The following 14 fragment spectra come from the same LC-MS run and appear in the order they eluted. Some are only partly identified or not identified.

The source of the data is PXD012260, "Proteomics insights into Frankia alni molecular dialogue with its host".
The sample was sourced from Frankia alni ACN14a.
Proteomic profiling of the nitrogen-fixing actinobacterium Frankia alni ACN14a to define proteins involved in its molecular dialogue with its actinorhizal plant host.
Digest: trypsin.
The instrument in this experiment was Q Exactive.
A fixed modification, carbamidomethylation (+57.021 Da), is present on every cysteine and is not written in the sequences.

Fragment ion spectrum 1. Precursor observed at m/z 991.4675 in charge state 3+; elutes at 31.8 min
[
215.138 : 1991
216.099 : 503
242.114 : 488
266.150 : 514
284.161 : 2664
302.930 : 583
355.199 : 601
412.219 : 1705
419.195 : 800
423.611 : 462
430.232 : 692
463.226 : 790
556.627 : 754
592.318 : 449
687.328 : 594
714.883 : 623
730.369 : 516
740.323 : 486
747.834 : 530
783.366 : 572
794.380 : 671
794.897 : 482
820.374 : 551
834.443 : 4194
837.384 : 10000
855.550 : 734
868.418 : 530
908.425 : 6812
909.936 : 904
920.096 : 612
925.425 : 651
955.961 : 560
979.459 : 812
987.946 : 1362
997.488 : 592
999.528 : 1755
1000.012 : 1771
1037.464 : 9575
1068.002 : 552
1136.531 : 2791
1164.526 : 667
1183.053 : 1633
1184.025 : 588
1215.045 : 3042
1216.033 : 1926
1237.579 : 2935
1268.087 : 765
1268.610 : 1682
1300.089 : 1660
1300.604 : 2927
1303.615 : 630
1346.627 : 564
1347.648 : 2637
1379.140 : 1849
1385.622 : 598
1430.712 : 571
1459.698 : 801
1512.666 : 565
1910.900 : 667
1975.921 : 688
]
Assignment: ITSAGLTESHPHDIQM[Oxidation]TVEAPNYNSSR at M+1
Reliability: 99%
Modifications: oxidation on M16
Monoisotopic mass: 2970.3778 Da
Protein match: Inosine-5'-monophosphate dehydrogenase (guaB, Q0RRL5)
Residues: 484-510
Precursor neutral mass: 2971.381 Da (M+1 peak)
Assignments:
  215.138 b2
  216.099 internal-SAG
  284.161 b3-H2O
  355.199 b4-H2O
  412.219 b5-H2O
  419.195 y7++
  430.232 b5
  463.226 y4
  730.369 b14++
  740.323 y6
  747.834 y13-H2O++
  794.380 b15++
  820.374 y7-NH3
  837.384 y7
  908.425 y8
  909.936 b17-NH3++
  979.459 y17-NH3++
  987.946 y17++
  997.488 b10
  1037.464 y9
  1068.002 b20++
  1136.531 y10
  1164.526 y20++
  1215.045 y21++
  1237.579 y11
  1268.087 y23-CH4SO++
  1300.089 y23++
  1303.615 b24-NH3++
  1346.627 b13
  1379.140 y25++
  1459.698 b14
  1512.666 y13
  1910.900 y17-CH4SO

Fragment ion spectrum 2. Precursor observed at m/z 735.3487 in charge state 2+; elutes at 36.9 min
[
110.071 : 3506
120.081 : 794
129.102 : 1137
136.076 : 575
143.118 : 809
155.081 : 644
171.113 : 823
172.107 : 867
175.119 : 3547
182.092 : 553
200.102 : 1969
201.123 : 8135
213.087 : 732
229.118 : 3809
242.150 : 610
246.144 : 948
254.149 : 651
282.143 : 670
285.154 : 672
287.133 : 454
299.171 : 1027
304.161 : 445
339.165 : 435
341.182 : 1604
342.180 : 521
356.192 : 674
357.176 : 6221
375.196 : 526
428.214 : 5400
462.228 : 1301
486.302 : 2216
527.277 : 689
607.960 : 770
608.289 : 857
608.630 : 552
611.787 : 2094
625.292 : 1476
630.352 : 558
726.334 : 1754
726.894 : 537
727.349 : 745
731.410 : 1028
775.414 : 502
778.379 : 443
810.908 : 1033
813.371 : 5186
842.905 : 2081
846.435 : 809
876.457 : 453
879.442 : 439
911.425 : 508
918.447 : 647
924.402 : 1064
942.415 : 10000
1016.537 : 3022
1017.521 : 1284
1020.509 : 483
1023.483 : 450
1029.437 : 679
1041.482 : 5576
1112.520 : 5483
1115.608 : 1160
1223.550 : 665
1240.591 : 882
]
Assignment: DIQAVESTYSAER at M+1
Reliability: 99%
Modifications: none
Monoisotopic mass: 1467.6842 Da
Protein match: Uncharacterized protein (FRAAL4496, Q0RH93)
Residues: 367-379
Precursor neutral mass: 1468.683 Da (M+1 peak)
Assignments:
  136.076 immonium Y
  143.118 internal-AV-CO
  171.113 internal-AV
  172.107 internal-QA-CO
  175.119 y1
  200.102 internal-QA
  201.123 a2
  229.118 b2
  242.150 internal-IQ
  287.133 y2-NH3
  299.171 internal-QAV
  304.161 y2
  339.165 b3-H2O
  357.176 b3
  375.196 y3
  428.214 b4
  462.228 y4
  527.277 b5
  611.787 y11-H2O++
  625.292 y5
  726.334 y6
  813.371 y7
  924.402 y8-H2O
  942.415 y8
  1041.482 y9
  1112.520 y10
  1223.550 y11-NH3

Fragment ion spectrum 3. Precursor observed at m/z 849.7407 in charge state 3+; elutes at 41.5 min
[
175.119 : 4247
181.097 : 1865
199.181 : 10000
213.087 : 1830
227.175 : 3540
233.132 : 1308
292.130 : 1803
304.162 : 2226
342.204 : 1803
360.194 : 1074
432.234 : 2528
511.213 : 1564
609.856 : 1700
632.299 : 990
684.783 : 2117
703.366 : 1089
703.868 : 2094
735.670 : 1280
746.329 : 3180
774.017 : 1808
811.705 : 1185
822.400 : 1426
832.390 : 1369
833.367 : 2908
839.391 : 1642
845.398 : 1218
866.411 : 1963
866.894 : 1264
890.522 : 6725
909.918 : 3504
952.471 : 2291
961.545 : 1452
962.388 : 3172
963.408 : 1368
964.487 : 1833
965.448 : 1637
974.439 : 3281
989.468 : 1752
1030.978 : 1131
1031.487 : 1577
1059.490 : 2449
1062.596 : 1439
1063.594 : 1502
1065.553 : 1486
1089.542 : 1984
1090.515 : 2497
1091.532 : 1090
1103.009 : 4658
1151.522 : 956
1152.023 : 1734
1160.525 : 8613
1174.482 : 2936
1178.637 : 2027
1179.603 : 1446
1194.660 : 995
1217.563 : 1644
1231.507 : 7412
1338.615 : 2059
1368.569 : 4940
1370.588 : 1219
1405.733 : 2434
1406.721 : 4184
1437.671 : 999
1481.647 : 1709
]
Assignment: LLDSGLESHLIHGPDESPSEEER at M+1
Reliability: 99%
Modifications: none
Monoisotopic mass: 2545.1932 Da
Protein match: N-acetymuramyl-L-alanine amidase (amiB, Q0RAP4)
Residues: 262-284
Precursor neutral mass: 2546.200 Da (M+1 peak)
Assignments:
  175.119 y1
  199.181 a2
  213.087 internal-PD
  227.175 b2
  304.162 y2
  342.204 b3
  684.783 y12++
  735.670 y20+++
  746.329 y6
  774.017 y21+++
  811.705 y22+++
  833.367 y7
  866.411 y15++
  909.918 y16++
  952.471 b9
  974.439 y17++
  1030.978 y18++
  1031.487 y18++ M+1
  1059.490 y19++
  1065.553 b10
  1103.009 y20++
  1151.522 y21-H2O++
  1152.023 y21-NH3++
  1160.525 y21++
  1174.482 y10
  1178.637 b11
  1231.507 y11
  1368.569 y12
  1481.647 y13

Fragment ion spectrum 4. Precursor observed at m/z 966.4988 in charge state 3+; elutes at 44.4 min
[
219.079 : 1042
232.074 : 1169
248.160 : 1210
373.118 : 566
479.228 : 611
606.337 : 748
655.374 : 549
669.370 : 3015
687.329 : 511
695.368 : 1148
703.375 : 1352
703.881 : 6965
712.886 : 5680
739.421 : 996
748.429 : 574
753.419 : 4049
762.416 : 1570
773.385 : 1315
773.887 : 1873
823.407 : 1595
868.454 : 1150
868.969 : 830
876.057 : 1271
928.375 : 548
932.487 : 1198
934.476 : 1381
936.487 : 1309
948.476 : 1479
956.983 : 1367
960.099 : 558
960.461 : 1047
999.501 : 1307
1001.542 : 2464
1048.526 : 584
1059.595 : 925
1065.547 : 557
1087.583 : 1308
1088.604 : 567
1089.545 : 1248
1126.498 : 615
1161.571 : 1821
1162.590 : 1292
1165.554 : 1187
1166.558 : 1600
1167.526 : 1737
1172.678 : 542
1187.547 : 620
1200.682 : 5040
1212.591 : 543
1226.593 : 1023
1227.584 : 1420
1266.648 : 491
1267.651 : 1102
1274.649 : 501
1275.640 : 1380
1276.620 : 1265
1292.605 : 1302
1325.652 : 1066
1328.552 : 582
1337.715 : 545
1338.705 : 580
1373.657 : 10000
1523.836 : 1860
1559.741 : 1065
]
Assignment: VGALSRPYGSVLHSVPDCPAGGICVVTK at M+1
Reliability: 90%
Modifications: only the fixed ones
Monoisotopic mass: 2895.4735 Da
Protein match: Elongation factor G (FRAAL2131, Q0RNV6)
Residues: 390-417
Precursor neutral mass: 2896.475 Da (M+1 peak)
Assignments:
  248.160 y2
  373.118 internal-PDC
  606.337 y5
  669.370 b13++
  687.329 y13++
  703.881 b14-H2O++
  712.886 b14++
  753.419 b15-H2O++
  762.416 b15++
  868.454 b17++
  948.476 b18++
  1001.542 y10
  1059.595 a11
  1087.583 b11
  1089.545 b22++
  1161.571 y11
  1172.678 a12
  1200.682 b12
  1226.593 y23-NH3++
  1266.648 b25-H2O++
  1275.640 b25++
  1276.620 y12
  1337.715 b13
  1373.657 y13
  1523.836 b15
  1559.741 y15

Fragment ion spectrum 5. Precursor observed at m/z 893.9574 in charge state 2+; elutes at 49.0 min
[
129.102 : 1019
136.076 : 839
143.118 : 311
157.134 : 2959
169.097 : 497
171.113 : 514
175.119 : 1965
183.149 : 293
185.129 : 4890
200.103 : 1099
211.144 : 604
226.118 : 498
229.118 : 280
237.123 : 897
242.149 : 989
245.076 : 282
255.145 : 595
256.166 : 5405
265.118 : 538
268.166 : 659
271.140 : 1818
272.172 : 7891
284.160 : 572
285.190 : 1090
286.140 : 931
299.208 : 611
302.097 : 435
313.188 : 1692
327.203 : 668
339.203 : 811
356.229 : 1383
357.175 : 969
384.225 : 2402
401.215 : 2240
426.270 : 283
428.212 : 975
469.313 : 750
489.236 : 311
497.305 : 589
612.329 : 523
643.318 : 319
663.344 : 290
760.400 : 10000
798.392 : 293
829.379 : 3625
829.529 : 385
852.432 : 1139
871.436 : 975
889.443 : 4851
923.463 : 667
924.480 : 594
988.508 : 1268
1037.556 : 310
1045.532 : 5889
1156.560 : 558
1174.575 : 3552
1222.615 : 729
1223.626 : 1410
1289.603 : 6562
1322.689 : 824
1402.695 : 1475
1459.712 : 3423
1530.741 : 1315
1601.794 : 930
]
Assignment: AIAAGLDEGVEPYVEPR at M+1
Reliability: 99%
Modifications: none
Monoisotopic mass: 1784.8945 Da
Protein match: Membrane protein (Partial) (FRAAL5539, Q0RED8)
Residues: 357-373
Precursor neutral mass: 1785.900 Da (M+1 peak)
Assignments:
  136.076 immonium Y
  143.118 internal-GL-CO
  157.134 a2
  171.113 internal-GL
  175.119 y1
  185.129 b2
  200.103 internal-AAG
  229.118 internal-LD
  242.149 internal-AGL
  245.076 internal-DE
  255.145 y2-NH3
  256.166 b3
  272.172 y2
  286.140 internal-GLD
  299.208 a4
  302.097 internal-DEG
  313.188 internal-IAAG
  327.203 b4
  356.229 a5
  357.175 internal-AGLD
  384.225 b5
  401.215 y3
  469.313 a6
  489.236 internal-VEPY
  497.305 b6
  612.329 b7
  663.344 y5
  760.400 y6
  798.392 b9
  871.436 y7-H2O
  889.443 y7
  988.508 y8
  1045.532 y9
  1156.560 y10-H2O
  1174.575 y10
  1289.603 y11
  1402.695 y12
  1459.712 y13
  1530.741 y14
  1601.794 y15

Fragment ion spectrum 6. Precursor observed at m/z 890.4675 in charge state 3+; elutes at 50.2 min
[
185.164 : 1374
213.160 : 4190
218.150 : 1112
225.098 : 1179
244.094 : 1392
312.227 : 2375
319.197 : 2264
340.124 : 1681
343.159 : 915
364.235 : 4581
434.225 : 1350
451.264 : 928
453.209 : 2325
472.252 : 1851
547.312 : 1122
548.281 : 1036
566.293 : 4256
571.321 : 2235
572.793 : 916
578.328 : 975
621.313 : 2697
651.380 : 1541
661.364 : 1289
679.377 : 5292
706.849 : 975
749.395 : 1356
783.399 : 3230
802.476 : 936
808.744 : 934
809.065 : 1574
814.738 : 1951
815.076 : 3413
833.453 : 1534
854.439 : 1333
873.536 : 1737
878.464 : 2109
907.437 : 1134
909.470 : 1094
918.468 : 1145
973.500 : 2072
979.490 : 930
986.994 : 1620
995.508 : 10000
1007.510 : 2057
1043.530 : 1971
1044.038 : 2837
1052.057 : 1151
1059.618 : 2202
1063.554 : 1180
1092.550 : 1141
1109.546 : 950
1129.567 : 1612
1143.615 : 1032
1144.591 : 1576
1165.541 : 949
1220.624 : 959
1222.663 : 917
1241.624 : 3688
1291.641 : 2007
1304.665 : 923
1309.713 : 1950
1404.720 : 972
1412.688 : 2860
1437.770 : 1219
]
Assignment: LLHSDLPGPVNIGNPHEMSILDTAK at M+1
Reliability: 99%
Modifications: none
Monoisotopic mass: 2667.3690 Da
Protein match: dTDP-glucose 4-6-dehydratase (rfbB, Q0RDT7)
Residues: 256-280
Precursor neutral mass: 2668.381 Da (M+1 peak)
Assignments:
  218.150 y2
  225.098 internal-HS
  319.197 y3
  340.124 internal-HSD
  364.235 b3
  434.225 y4
  451.264 b4
  453.209 internal-LHSD
  547.312 y5
  548.281 b5-H2O
  566.293 b5
  572.793 y10++
  578.328 internal-PGPVNI
  621.313 y11++
  651.380 a6
  661.364 b6-H2O
  679.377 b6
  706.849 y13++
  814.738 y23+++
  815.076 y23+++ M+1
  833.453 b8
  878.464 y8
  909.470 y17-H2O++
  918.468 y17++
  986.994 y19-NH3++
  995.508 y19++
  1007.510 y9
  1043.530 y20-NH3++
  1044.038 y20-NH3++ M+1
  1052.057 y20++
  1109.546 y21++
  1143.615 b11
  1241.624 y11
  1412.688 y13

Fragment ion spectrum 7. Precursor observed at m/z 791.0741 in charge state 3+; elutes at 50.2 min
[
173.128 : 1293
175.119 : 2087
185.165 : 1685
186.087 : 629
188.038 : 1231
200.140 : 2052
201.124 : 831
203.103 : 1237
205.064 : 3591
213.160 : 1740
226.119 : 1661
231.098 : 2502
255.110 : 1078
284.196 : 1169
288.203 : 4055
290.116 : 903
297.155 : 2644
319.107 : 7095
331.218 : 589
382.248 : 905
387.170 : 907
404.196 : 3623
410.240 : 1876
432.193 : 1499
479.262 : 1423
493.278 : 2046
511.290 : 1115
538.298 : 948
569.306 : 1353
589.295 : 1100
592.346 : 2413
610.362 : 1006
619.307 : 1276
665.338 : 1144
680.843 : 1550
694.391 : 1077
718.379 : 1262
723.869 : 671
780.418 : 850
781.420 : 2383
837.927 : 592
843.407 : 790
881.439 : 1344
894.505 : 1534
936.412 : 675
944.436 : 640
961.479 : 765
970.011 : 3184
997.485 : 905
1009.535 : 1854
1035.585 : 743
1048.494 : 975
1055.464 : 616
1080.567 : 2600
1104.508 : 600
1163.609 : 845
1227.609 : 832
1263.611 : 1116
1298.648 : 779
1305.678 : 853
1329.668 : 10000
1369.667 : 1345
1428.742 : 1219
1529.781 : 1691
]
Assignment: GM[Oxidation]NIPGAALTVPALSEKDADDLR at M+1
Reliability: 90%
Modifications: oxidation on M2
Monoisotopic mass: 2369.1897 Da
Protein match: Pyruvate kinase (pykA, Q0RH54)
Residues: 158-180
Precursor neutral mass: 2370.200 Da (M+1 peak)
Assignments:
  175.119 y1
  205.064 b2
  226.119 internal-PGA
  255.110 b3-CH4SO
  288.203 y2
  297.155 internal-PGAA
  319.107 b3
  404.196 a4
  410.240 internal-PGAAL
  432.193 b4
  511.290 internal-PGAALT
  589.295 y5
  665.338 y12++
  944.436 y8-NH3
  970.011 y19++
  1048.494 y9
  1305.678 b14-NH3
  1329.668 y12
  1428.742 y13
  1529.781 y14

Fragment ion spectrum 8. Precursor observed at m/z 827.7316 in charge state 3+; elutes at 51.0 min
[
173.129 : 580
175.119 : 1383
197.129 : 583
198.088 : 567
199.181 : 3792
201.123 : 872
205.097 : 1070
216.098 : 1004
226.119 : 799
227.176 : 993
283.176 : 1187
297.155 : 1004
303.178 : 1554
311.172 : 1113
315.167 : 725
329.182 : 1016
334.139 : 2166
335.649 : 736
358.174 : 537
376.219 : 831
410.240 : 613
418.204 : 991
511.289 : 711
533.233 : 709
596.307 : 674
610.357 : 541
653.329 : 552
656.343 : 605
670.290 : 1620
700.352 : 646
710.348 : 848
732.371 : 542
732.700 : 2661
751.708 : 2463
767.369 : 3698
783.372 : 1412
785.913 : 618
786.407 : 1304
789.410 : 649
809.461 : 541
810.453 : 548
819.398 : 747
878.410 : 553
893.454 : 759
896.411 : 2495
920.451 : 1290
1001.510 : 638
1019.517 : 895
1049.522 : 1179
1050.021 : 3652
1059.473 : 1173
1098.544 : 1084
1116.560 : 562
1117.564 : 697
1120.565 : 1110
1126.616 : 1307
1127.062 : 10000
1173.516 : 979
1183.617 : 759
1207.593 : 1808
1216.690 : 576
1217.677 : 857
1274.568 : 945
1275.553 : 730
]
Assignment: GGTIVTVTSTAAFTNYEGGGGYSAAK at M+1
Reliability: 55%
Other possibilities: GGTIVTVTSTAAFTN[Deamidated]YEGGGGYSAAK (35%)
Either deamidation, or the instrument picked a heavier isotope.
Protein match: Oxidoreductase, short chain dehydrogenase family (FRAAL4695, Q0RGP9)
Residues: 126-151
Precursor neutral mass: 2480.173 Da (M+1 peak)
Assignments for the leading candidate:
  198.088 b3-H2O
  201.123 y2-NH3
  216.098 b3
  311.172 b4-H2O
  329.182 b4
  376.219 y4
  410.240 b5-H2O
  511.289 b6-H2O
  596.307 y6
  610.357 b7-H2O
  653.329 y7
  710.348 y8
  767.369 y9
  878.410 y10-H2O
  896.411 y10
  1059.473 y11
  1173.516 y12
  1274.568 y13

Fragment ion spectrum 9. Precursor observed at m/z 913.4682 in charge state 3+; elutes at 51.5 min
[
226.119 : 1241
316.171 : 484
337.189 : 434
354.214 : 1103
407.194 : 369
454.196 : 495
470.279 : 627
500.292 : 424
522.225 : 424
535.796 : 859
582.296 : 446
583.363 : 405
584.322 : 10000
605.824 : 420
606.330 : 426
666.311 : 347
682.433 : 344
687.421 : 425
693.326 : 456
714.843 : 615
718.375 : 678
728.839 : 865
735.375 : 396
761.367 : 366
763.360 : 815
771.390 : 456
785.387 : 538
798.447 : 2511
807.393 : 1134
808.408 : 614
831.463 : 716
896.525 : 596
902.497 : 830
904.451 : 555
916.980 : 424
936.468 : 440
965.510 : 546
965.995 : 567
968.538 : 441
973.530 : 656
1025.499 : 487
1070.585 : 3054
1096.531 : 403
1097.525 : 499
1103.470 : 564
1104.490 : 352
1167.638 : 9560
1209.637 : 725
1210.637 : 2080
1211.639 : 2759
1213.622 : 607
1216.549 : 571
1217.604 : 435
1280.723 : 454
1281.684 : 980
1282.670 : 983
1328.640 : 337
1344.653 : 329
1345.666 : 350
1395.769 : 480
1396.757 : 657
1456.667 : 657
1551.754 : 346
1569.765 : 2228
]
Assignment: PQKPPDGSPPPDDGALPPAALAELTER at M+2
Reliability: 90%
Modifications: none
Monoisotopic mass: 2735.3766 Da
Protein match: Heme chaperone HemW (FRAAL2005, Q0RP79)
Residues: 2-28
Precursor neutral mass: 2737.383 Da (M+2 peak)
Assignments:
  226.119 b2
  337.189 b3-NH3
  354.214 b3
  407.194 internal-PPPD
  454.196 internal-PPDGS
  500.292 y4-H2O
  535.796 y10++
  584.322 y11++
  693.326 b14++
  718.375 y6
  728.839 b15++
  785.387 b16++
  807.393 b8
  831.463 y7
  902.497 y8
  904.451 b9
  916.980 y18++
  965.510 y19++
  973.530 y9
  1070.585 y10
  1167.638 y11
  1280.723 y12
  1456.667 b15
  1551.754 b16-H2O
  1569.765 b16

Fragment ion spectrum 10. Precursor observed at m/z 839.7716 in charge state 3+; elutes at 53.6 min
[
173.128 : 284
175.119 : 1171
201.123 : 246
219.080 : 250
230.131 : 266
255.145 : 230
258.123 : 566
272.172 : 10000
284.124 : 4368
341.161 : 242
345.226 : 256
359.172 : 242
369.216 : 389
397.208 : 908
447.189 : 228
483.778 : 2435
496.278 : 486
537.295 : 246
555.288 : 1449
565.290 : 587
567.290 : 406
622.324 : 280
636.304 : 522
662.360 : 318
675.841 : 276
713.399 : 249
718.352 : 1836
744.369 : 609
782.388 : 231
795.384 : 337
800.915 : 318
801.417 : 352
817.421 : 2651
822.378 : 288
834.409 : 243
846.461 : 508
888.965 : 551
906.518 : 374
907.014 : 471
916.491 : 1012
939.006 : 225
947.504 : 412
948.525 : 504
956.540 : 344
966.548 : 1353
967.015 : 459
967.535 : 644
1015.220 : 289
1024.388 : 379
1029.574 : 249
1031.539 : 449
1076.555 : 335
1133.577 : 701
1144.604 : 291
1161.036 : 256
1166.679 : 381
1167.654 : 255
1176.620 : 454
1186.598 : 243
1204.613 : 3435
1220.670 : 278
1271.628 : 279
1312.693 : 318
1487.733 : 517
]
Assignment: AWLGHPALTEGAPADLVVYPADPR at M+1
Reliability: 99%
Modifications: none
Monoisotopic mass: 2515.2860 Da
Protein match: Amidohydrolase-related domain-containing protein (FRAAL5637, Q0RE42)
Residues: 321-344
Precursor neutral mass: 2516.293 Da (M+1 peak)
Assignments:
  175.119 y1
  230.131 a2
  255.145 y2-NH3
  258.123 b2
  272.172 y2
  284.124 internal-PAD
  397.208 internal-PADL
  447.189 internal-YPAD
  496.278 internal-PADLV
  537.295 a5
  555.288 y5
  565.290 b5
  567.290 b11++
  718.352 y6
  744.369 b15++
  800.915 b16++
  801.417 b16++ M+1
  817.421 y7
  846.461 b8
  916.491 y8
  947.504 b9
  1029.574 y9
  1076.555 b10
  1133.577 b11
  1144.604 y10
  1176.620 a12
  1186.598 b12-H2O
  1204.613 b12
  1312.693 y12
  1487.733 b15

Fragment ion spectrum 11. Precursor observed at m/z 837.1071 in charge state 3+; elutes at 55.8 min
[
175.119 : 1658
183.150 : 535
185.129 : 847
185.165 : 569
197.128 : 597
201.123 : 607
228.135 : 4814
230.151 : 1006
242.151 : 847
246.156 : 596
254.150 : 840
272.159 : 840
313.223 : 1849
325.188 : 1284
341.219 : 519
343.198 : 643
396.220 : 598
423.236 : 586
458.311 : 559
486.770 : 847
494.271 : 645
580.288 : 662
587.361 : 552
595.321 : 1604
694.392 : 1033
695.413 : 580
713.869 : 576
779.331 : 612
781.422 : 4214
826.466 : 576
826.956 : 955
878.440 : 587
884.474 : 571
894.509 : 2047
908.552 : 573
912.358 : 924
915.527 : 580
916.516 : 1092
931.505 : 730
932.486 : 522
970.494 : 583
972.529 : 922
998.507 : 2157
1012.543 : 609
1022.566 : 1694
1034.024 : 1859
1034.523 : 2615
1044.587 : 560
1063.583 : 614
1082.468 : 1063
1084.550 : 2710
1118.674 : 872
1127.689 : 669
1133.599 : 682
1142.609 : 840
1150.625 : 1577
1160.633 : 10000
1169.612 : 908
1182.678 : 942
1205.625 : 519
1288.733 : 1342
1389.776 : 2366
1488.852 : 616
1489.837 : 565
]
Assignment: VAGLTAGGDDYVTKPFSLEELVAR at M+1
Reliability: 99%
Modifications: none
Monoisotopic mass: 2507.2908 Da
Protein match: Two-component system response regulator (Partial match) (FRAAL0685, Q0RSU6)
Residues: 106-129
Precursor neutral mass: 2508.299 Da (M+1 peak)
Assignments:
  175.119 y1
  201.123 internal-VT
  228.135 b3
  230.151 internal-TK
  242.151 internal-AGL
  246.156 y2
  254.150 internal-GLT-H2O
  272.159 internal-GLT
  313.223 a4
  341.219 b4
  343.198 internal-AGLT
  458.311 y4
  587.361 y5
  826.466 y14++
  916.516 y8
  932.486 y16-H2O++
  998.507 y18++
  1034.024 y19++
  1034.523 y19++ M+1
  1063.583 y9
  1084.550 y20++
  1160.633 y10
  1169.612 y22++
  1288.733 y11
  1389.776 y12
  1488.852 y13

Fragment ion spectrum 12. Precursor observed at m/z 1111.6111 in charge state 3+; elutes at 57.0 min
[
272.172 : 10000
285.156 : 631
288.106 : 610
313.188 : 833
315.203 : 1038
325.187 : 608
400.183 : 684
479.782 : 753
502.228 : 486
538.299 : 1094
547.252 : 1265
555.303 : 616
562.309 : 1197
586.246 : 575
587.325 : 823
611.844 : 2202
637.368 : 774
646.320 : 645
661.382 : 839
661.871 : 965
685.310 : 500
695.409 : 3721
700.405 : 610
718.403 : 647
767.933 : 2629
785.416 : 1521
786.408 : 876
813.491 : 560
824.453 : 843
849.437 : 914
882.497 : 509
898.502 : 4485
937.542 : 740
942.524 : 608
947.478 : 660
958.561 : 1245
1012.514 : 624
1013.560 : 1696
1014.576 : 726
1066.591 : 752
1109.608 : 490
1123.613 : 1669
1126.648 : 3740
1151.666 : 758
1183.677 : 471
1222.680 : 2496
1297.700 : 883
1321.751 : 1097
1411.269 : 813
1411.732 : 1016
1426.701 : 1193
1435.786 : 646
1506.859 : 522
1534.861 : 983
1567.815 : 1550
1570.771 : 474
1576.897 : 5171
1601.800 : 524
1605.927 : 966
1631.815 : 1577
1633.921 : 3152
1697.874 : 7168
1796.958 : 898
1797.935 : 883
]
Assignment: IVAERTDIPAGVVNVVPTSDNAVAELLVTDPR at M+2
Reliability: 99%
Modifications: none
Monoisotopic mass: 3329.7831 Da
Protein match: Aldehyde dehydrogenase (FRAAL0315, Q0RTV7)
Residues: 204-235
Precursor neutral mass: 3331.811 Da (M+2 peak)
Assignments:
  272.172 y2
  285.156 y5-H2O++
  313.188 internal-VVN
  325.187 internal-PAGV
  400.183 internal-DNAV
  502.228 internal-ERTD
  538.299 internal-PAGVVN
  562.309 b11++
  586.246 internal-PTSDNA
  587.325 y5
  611.844 b12++
  661.382 b13++
  700.405 y6
  718.403 b14++
  767.933 b15++
  785.416 b7
  813.491 y7
  849.437 y16++
  898.502 b8
  942.524 y8
  1013.560 y9
  1066.591 b10
  1123.613 b11
  1183.677 y11
  1222.680 b12
  1297.700 y12
  1321.751 b13
  1435.786 b14
  1506.859 a15
  1534.861 b15
  1605.927 a16
  1633.921 b16
  1697.874 y16
  1796.958 y17

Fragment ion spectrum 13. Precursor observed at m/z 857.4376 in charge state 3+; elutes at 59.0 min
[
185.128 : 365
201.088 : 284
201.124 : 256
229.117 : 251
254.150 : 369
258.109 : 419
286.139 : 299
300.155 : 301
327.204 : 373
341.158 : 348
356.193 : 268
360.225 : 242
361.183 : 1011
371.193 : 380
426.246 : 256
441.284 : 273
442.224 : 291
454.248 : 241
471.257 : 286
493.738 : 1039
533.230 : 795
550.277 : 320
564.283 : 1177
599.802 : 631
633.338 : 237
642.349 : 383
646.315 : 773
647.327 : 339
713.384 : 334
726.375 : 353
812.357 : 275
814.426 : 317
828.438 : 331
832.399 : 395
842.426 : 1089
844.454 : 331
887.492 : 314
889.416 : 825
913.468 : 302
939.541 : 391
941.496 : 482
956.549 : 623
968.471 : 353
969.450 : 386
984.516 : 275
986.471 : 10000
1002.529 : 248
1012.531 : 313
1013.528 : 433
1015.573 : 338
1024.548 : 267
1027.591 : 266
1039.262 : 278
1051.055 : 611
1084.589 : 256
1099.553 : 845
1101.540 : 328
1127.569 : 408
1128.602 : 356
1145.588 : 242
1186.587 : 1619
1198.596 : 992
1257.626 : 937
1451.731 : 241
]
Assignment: PTKLDSAEVADALASLPGWLGDADR at M+2
Reliability: 99%
Modifications: none
Monoisotopic mass: 2567.2867 Da
Protein match: Putative pterin-4-alpha-carbinolamine dehydratase (FRAAL6136, Q0RCR5)
Residues: 2-26
Precursor neutral mass: 2569.291 Da (M+2 peak)
Assignments:
  185.128 internal-AL
  201.088 internal-AE
  201.124 internal-SL
  229.117 internal-LD
  258.109 internal-ADA
  286.139 internal-VAD
  300.155 internal-AEV
  327.204 b3
  341.158 internal-PGW
  361.183 y3
  371.193 internal-AEVA
  454.248 internal-LPGW
  471.257 b9++
  493.738 y9++
  533.230 y5
  550.277 y10++
  564.283 b11++
  599.802 b12++
  642.349 b6
  646.315 y6
  713.384 b7
  726.375 b15-H2O++
  814.426 a8
  832.399 y7
  842.426 b8
  889.416 y8
  941.496 b9
  969.450 y9-NH3
  986.471 y9
  1012.531 b10
  1013.528 b10 M+1
  1099.553 y10
  1127.569 b11
  1186.587 y11
  1198.596 b12
  1257.626 y12
  1451.731 b15-H2O

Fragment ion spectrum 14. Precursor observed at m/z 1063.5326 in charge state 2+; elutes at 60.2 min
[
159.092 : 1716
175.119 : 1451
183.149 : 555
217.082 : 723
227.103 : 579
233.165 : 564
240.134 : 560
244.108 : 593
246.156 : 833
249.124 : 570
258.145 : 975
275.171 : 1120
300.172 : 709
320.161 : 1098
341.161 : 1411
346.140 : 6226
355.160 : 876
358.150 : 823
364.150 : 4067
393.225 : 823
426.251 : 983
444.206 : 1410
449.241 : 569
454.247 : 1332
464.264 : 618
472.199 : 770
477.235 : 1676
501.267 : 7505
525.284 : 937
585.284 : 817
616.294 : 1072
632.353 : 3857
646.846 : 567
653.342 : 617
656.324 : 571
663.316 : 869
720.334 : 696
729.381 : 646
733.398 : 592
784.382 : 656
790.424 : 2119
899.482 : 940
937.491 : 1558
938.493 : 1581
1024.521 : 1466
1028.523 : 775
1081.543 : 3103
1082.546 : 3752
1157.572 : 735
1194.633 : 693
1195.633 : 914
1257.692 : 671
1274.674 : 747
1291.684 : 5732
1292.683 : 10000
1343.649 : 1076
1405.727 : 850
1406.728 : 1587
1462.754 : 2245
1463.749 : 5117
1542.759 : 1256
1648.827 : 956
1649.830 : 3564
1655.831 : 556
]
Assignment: DTFIWGNPLGSFGTPAAFAR at M+1
Reliability: 98%
Modifications: none
Monoisotopic mass: 2124.0429 Da
Protein match: Branched-chain amino acid ABC transporter, amino acid-binding protein (FRAAL3527, Q0RJZ0)
Residues: 189-208
Precursor neutral mass: 2125.051 Da (M+1 peak)
Assignments:
  159.092 immonium W
  175.119 y1
  217.082 b2
  240.134 internal-PAA
  244.108 internal-WG
  246.156 y2
  249.124 internal-TF
  258.145 internal-LGS
  300.172 internal-IW
  346.140 b3-H2O
  358.150 internal-WGN
  364.150 b3
  393.225 y3
  449.241 a4
  464.264 y4
  477.235 b4
  632.353 y6
  663.316 b5
  720.334 b6
  733.398 y7
  790.424 y8
  937.491 y9
  938.493 y9 M+1
  1024.521 y10
  1081.543 y11
  1082.546 y11 M+1
  1194.633 y12
  1195.633 y12 M+1
  1291.684 y13
  1292.683 y13 M+1
  1405.727 y14
  1406.728 y14 M+1
  1462.754 y15
  1463.749 y15 M+1
  1648.827 y16
  1649.830 y16 M+1